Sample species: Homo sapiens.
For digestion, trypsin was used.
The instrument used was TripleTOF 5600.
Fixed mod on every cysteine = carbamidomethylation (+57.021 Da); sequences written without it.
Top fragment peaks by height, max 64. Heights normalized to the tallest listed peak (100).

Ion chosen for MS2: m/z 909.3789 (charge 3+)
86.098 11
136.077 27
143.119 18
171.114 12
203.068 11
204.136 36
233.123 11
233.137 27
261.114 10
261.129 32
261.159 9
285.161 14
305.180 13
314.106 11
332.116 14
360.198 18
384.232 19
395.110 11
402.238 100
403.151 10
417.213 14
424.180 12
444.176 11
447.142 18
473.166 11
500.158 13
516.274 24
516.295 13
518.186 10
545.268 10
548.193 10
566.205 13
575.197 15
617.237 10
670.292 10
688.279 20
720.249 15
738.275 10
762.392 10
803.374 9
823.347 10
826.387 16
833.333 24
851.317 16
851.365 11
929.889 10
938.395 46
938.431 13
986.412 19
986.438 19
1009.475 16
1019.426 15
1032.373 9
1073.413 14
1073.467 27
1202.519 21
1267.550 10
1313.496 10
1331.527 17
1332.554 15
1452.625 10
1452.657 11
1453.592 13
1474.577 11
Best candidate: GIDSEDAYPYVGQEESCM[+15.9949]YNPTGK
How sure: high, 99%
Modified residues: oxidation on M18; Theoretical neutral mass: 2725.1160 Da; Precursor mass error: -0.4 ppm; Explained intensity: 45%; Bond coverage: 12 of 23; Protein match: Cathepsin K (CTSK, P43235); Residues: 194-217; Neutral mass: 2725.115 Da
Annotation: 402.238 y4; 938.395 y16^2; 204.136 y2; 136.077 immonium Y; 833.333 b8-18; 516.274 y5; 688.279 b7; 986.412 y8; 384.232 y4-18; 143.119 a2; 1331.527 y11; 826.387 y7; 417.213 int PYVG; 305.180 y3; 171.114 b2; 86.098 immonium L/I; 203.068 int DS; 444.176 int GQEE; 1313.496 y11-18; 929.889 y16-17^2; 1267.550 b12; 617.237 b6